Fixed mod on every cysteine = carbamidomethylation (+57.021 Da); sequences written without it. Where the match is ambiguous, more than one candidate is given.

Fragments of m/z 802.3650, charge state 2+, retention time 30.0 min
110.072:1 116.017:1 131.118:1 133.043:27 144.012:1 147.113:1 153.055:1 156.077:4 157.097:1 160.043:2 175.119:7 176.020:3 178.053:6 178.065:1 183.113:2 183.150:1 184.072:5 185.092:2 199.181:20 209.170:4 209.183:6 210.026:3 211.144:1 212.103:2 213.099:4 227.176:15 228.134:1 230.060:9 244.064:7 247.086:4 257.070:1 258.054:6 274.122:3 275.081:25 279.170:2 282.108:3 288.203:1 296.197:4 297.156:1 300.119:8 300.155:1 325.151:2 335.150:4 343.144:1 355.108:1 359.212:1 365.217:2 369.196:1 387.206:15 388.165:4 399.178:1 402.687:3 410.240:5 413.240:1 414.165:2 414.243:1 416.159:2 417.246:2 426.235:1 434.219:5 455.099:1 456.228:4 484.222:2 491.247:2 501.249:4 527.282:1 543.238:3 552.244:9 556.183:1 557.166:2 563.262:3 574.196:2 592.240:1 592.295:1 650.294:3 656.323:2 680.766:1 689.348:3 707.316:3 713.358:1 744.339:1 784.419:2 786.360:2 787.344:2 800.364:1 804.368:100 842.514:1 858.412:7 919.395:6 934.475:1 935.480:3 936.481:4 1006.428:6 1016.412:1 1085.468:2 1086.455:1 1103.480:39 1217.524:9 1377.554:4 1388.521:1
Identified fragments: imm C(cam) (133.04), int(PS-CO) (157.10), y1 (175.12), int(PS) (185.09), a2 (199.18), int(NP) (212.10), b2 (227.18), int(CN-CO) (247.09), int(LC) (274.12), int(CN) (275.08), int(PSD-H2O) (282.11), int(PSD) (300.12), y2 (335.15), a3 (359.21), b3-H2O (369.20), b3 (387.21), int(LCN) (388.17), y7^2 (402.69), int(NPSD) (414.17), y3 (434.22), b4-NH3 (484.22), b4 (501.25), y10-H2O^2 (543.24), y10^2 (552.24), y4 (563.26), y5 (650.29), y12-NH3^2 (680.77), y6 (707.32), y7-H2O (786.36), y7-NH3 (787.34), b7 (800.36), y7 (804.37), y8 (919.40), y9 (1006.43), y10-H2O (1085.47), y10-NH3 (1086.46), y10 (1103.48), y11 (1217.52), y12 (1377.55)
Suggested sequence: LLCNPSDPGSEVCR
Posterior probability: 99%
Modifications: only the fixed ones
Elemental formula: C64H106N20O24S2
Theoretical neutral mass: 1602.7130 Da
Precursor mass error: +1.5 ppm
Bond coverage: 12 of 13
Measured neutral mass: 1602.715 Da
Order not shown by the fragments: none

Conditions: Source species: Macrostomum lignano. The sample: strain: DV1; material: tail tissue; extract: deglycosylated. Digestion was done with trypsin. Mass spectrometer Q Exactive, fragmentation HCD.